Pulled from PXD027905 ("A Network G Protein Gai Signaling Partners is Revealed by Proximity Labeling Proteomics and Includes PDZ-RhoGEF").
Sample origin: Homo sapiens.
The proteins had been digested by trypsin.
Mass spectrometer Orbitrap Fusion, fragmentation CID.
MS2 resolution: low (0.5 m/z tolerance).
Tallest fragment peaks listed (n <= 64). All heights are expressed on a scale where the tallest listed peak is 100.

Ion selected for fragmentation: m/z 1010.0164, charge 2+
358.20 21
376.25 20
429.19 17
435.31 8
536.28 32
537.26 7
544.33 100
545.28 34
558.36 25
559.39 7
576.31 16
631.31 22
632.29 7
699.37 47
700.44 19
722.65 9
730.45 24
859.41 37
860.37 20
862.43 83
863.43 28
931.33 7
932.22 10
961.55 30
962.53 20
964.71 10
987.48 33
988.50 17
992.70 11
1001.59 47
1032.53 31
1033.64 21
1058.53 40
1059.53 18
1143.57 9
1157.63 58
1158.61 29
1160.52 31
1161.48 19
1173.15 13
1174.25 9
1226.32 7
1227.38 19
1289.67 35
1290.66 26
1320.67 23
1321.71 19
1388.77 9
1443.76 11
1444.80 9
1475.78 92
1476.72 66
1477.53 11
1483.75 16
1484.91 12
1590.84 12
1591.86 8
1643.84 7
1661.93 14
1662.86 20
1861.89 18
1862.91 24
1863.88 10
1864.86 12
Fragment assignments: {"b1": 358.20, "y1": 376.25, "b2": 429.19, "y2": 536.28, "y2 iso1": 537.26, "b3": 544.33, "b3 iso1": 545.28, "b4": 631.31, "b4 iso1": 632.29, "y3": 699.37, "y3 iso1": 700.44, "b5": 730.45, "b6": 859.41, "b6 iso1": 860.37, "y4": 862.43, "y4 iso1": 863.43, "y5": 961.55, "y5 iso1": 962.53, "b7": 987.48, "b7 iso1": 988.50, "y6": 1032.53, "y6 iso1": 1033.64, "b8": 1058.53, "b8 iso1": 1059.53, "y7-NH3": 1143.57, "b9": 1157.63, "b9 iso1": 1158.61, "y7": 1160.52, "y7 iso1": 1161.48, "y8": 1289.67, "y8 iso1": 1290.66, "b10": 1320.67, "b10 iso1": 1321.71, "y9": 1388.77, "y10": 1475.78, "y10 iso1": 1476.72, "b11": 1483.75, "b11 iso1": 1484.91, "y11": 1590.84, "y11 iso1": 1591.86, "y12": 1661.93}
Peptide candidates: {"[TMT6plex]-QADSVEQAVYYC[Carbamidomethyl]K[TMT6plex]": "near certain, 99%"}
Modified residues: a TMT 6/10/11-plex tag on the N-terminus, carbamidomethylation on C12 and a TMT 6/10/11-plex tag on K13
Elemental formula: C83[13C]8H141N19[15N]2O28S
Share of listed intensity explained: 79%
Backbone bonds with an ion: 12 of 12
Protein match: Activity-dependent neuroprotector homeobox protein (ADNP, Q9H2P0)
Species: Homo sapiens
Order taken from the database: none